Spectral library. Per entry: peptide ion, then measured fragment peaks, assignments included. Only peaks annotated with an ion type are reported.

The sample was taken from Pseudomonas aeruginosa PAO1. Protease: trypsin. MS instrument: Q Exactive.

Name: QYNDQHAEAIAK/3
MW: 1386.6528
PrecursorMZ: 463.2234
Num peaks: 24
200.139 21 y_2-H2O
218.149 100 y_2
264.133 11 a_2
272.123 20 AEA internal
274.119 21 b_2-H2O
331.233 11 y_3
370.206 34 y_7^2
384.656 26 b_6-H2O^2
389.149 8 b_3-NH3
402.270 23 y_4
409.184 11 HAEA internal
420.175 27 b_7-H2O^2
425.231 25 y_8-H2O^2
425.728 37 y_8-NH3^2
484.697 43 b_8-H2O^2
491.750 11 y_9^2
503.190 48 b_4-H2O
520.215 78 b_9-H2O^2
531.314 18 y_5
540.261 24 y_10-NH3^2
548.772 11 y_10^2
602.347 56 y_6
631.248 25 b_5-H2O
739.409 24 y_7
Certainty: 99%

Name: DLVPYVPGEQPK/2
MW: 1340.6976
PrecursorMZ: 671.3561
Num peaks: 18
155.081 1 PG internal
201.123 59 a_2
229.118 61 b_2
233.128 32 PY-CO internal
244.165 3 y_2
261.123 56 PY internal
284.124 6 PGE internal
328.187 3 b_3
354.214 3 y_3-H2O
355.197 3 y_3-NH3
360.191 17 VPY internal
412.181 27 PGEQ internal
507.766 6 y_9^2
558.284 2 y_5
655.340 100 y_6
754.406 19 y_7
917.472 11 y_8
1014.523 39 y_9
Certainty: 99%

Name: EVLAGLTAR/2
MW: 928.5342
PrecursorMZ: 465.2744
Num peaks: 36
157.133 9 LA-CO internal
158.092 5 y_1-NH3
171.112 2 GL internal
173.092 3 TA internal
175.119 28 y_1
185.128 7 LA internal
185.165 2 VL-CO internal
201.123 100 a_2
211.107 10 b_2-H2O
213.160 2 VL internal
215.138 3 LT internal
229.117 29 b_2
242.149 7 LAG internal
246.156 5 y_2
254.150 2 GLT-H2O internal
272.161 2 GLT internal
314.207 7 a_3
324.191 21 b_3-H2O
330.177 8 y_3-NH3
342.201 4 b_3
343.200 4 AGLT internal
347.203 18 y_3
355.234 2 LAGL internal
395.227 4 b_4-H2O
443.259 2 y_4-NH3
452.249 3 b_5-H2O
460.288 9 y_4
499.299 2 y_5-H2O
500.281 3 y_5-NH3
517.309 87 y_5
570.336 2 y_6-H2O
571.323 2 y_6-NH3
588.346 93 y_6
683.418 2 y_7-H2O
701.429 63 y_7
800.495 2 y_8
Certainty: 99%